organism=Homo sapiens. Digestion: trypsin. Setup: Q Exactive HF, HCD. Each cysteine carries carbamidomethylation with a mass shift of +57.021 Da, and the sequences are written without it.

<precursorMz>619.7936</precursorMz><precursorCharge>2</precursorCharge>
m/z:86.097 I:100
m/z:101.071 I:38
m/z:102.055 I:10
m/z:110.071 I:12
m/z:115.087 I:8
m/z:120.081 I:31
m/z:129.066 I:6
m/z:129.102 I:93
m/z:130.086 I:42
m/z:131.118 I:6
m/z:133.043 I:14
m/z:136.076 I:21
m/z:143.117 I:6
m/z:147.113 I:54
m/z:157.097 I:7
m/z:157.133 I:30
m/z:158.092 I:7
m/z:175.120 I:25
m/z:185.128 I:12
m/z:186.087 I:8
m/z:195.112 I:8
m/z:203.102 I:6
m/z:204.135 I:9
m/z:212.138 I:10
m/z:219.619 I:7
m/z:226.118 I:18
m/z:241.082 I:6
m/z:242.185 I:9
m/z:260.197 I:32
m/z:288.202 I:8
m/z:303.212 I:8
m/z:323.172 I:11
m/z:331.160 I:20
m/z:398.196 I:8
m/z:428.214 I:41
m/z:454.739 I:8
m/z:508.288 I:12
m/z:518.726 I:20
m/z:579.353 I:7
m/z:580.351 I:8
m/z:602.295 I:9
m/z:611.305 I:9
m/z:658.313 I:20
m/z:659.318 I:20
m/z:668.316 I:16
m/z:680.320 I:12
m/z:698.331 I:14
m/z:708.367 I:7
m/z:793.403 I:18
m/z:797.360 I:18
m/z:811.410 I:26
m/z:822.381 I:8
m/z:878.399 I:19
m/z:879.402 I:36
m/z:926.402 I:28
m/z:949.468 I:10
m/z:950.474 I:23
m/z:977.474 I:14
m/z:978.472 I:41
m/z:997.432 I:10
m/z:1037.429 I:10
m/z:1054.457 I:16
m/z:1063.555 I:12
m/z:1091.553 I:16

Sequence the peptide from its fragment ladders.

The neutral mass is 1237.573 Da for the 2+ precursor at m/z 619.7936.

Series: y; read from: C-terminus; start: water plus a proton (19.018):
y1 175.120: +156.102 = R
y2 288.202: +113.082 = L/I
y4 508.288: +220.086 = a gap, perhaps G + Y
y5 668.316: +160.028 = C(+57.02)
y6 797.360: +129.044 = E
y7 926.402: +129.042 = E
y8 1054.457: +128.055 = Q
Delta (MH+ - last y): 184.12 = a gap, perhaps A + L/I

The steps fix [184.12]QEEC[220.086]LR, where a mass stands for residues that they leave open. Mass does not tell L from I, so L stands for either.

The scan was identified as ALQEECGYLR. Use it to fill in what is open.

AL accounts for the 184.12 gap (calc. 184.121).
GY accounts for the 220.086 gap (calc. 220.085).
Peptide mass: 1237.576 Da (calculated).

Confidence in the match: firm, 99%
Peak assignments:
175.120 → y1
288.202 → y2
508.288 → y4
668.316 → y5
797.360 → y6
926.402 → y7
1054.457 → y8
185.128 → b2
158.092 → y1-NH3
1037.429 → y8-NH3
518.726 → y8-H2O++
157.133 → a2
86.097 → imm. L/I
101.071 → imm. Q
102.055 → imm. E
133.043 → imm. C(cam)
136.076 → imm. Y